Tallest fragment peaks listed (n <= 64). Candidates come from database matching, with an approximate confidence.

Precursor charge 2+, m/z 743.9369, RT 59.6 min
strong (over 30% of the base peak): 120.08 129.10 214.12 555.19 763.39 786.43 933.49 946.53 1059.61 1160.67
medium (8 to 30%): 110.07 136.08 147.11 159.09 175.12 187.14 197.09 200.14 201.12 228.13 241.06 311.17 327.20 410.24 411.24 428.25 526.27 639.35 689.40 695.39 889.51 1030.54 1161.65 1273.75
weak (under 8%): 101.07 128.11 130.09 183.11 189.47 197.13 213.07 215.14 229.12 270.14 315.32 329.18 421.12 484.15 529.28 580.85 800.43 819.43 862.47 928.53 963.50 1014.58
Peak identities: y1 = 147.11, y5 = 689.40, y7 = 889.51, y8 = 946.53, y9 = 1059.61, y10 = 1160.67, y11 = 1273.75, b2 = 214.12, b3 = 327.20, b4 = 428.25, y1-H2O = 129.10, y1-NH3 = 130.09, y8-H2O = 928.53, b2-NH3 = 197.09, b4-H2O = 410.24, internal NLT-H2O = 311.17, internal NLT = 329.18, Imm-W = 159.09
Hits:
1. VNLTLGSIWDKIK: very strong
Modified residues: none; Elemental formula: C69H115N17O19; Calculated mass: 1485.8555 Da; Error: +2.5 ppm; Share of listed intensity explained: 45%; Bond coverage: 7 of 12; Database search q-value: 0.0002; Protein match: Isoform 2 of Neutral alpha-glucosidase AB (GANAB, Q14697-2); Residues: 192-204; Protein's organism: Homo sapiens; Measured neutral mass: 1485.859 Da; Order taken from the database: V1-N2, S7-I8, W9-I12

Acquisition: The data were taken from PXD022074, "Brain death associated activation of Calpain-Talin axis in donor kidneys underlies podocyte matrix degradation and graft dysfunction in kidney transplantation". The sample is from Homo sapiens. Experimental condition: run type: fraction series; material: kidney cortex biopsy, pooled; fraction: gel slice 07. Digest: trypsin. The instrument was Q Exactive HF.